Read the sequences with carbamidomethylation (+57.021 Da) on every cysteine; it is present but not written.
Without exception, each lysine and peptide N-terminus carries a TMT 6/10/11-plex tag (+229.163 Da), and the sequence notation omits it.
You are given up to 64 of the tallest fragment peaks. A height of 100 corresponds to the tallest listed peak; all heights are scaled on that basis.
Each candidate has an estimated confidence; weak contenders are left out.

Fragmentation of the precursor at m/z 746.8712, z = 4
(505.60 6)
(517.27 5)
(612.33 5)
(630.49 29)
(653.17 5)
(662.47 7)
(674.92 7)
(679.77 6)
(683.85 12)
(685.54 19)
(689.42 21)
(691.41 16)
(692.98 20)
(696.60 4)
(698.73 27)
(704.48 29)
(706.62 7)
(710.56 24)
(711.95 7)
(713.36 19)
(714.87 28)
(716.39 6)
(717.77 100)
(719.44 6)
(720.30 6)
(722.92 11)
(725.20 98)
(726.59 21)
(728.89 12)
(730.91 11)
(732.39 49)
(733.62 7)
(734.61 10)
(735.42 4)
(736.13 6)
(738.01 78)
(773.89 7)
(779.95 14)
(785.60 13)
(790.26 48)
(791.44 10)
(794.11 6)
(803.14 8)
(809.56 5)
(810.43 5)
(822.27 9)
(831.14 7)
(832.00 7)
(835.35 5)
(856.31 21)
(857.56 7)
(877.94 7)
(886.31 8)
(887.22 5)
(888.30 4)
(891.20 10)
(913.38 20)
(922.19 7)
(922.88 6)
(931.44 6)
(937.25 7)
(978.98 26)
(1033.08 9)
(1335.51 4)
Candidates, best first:
* EASLPEGPGQQGHTPQLHTPSSSQER (prob. 99%)
Mods: only the fixed ones
Calculated mass: 2983.4587 Da
Mass error: -1.0 ppm
Bonds covered: 8 of 25
Source protein: Specifically androgen-regulated gene protein (SARG, Q9BW04)
Species: Homo sapiens
Measured neutral mass: 2983.456 Da
Stretches of unproven order: E1-S3, P5-E6, P8-H13, P15-H18, P20-R26
Fragment annotation: 790.26 [y7], 891.20 [y8], 683.85 [y12(2+)], 734.61 [y13(2+)], 710.56 [y20(3+)], 517.27 [b3], 630.49 [b4], 856.31 [b6], 913.38 [b7], 698.73 [b18(3+)], 732.39 [b19(3+)], 725.20 [y13-18(2+)], 886.31 [y16-18(2+)], 612.33 [b4-18], 978.98 [b17(2+) or y18-18(2+)], 791.44 [y7+i]

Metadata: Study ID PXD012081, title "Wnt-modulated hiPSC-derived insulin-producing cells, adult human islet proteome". Organism of origin: Homo sapiens. The sample: run type: fraction series; material: hiPSC-derived pancreatic endocrine cells and adult pancreatic islets (mixed in TMT pool); extract: basic pH reversed-phase peptide fraction. Proteolysis was carried out with trypsin. MS instrument: Orbitrap Fusion | fragmentation: CID. Low-resolution MS/MS; allow 0.5 m/z on fragment masses.